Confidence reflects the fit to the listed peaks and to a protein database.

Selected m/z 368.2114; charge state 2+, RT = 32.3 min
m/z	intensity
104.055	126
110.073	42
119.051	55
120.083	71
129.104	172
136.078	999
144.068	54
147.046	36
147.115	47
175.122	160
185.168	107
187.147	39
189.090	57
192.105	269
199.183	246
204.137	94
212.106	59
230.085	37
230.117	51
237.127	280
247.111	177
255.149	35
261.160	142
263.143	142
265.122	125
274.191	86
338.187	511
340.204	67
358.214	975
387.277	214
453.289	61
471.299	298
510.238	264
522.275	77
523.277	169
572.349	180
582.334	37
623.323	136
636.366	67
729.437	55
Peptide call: YTLPGGK (confidence 0.99)
Elemental formula: C34H54N8O10
Monoisotopic mass: 734.3963 Da
Cleavages seen: 6 of 6
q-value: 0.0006
Protein match: histidine kinase (CKN69_08245, A0A2R7ZZ88)
Residues: 244-250
Species: Carnobacterium divergens
Measured neutral mass: 734.408 Da
Fragment matches:
129.104	y1-H2O
136.078	immonium Y
147.115	y1
204.137	y2
212.106	int. PGG
237.127	a2
247.111	b2-H2O
261.160	y3
265.122	b2
340.204	y4-H2O
358.214	y4
471.299	y5
572.349	y6

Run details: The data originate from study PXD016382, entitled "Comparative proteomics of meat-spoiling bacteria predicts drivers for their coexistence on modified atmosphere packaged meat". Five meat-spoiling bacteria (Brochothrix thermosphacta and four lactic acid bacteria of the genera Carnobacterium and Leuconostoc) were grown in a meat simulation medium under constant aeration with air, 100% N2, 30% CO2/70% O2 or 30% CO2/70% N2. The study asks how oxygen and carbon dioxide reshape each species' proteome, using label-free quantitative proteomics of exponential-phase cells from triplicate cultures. Experimental condition: material: bacterial cells; medium: meat simulation medium; time: exponential growth phase. The peptides result from digestion with trypsin. Spectra were recorded on Q Exactive HF-X using HCD fragmentation.